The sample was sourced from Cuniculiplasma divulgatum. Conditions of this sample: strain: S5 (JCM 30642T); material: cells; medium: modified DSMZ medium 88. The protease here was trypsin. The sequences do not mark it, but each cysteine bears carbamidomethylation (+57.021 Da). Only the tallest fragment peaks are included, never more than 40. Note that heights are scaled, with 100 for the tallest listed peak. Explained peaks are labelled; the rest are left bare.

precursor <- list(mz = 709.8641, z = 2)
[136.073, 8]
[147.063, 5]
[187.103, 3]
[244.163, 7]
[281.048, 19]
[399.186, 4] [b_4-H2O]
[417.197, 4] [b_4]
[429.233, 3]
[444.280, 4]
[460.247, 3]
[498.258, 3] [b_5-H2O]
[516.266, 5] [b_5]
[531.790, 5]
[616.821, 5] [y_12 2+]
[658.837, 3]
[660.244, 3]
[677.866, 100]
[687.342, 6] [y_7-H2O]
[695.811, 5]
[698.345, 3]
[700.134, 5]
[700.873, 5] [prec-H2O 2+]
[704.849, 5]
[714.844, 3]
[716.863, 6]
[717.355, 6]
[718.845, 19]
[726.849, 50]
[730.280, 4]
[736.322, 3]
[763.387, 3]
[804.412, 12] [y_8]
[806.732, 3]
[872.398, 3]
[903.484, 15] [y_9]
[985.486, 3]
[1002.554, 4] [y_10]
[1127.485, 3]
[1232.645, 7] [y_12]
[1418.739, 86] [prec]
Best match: SVTEVVVGDDTGKI
Confidence: fair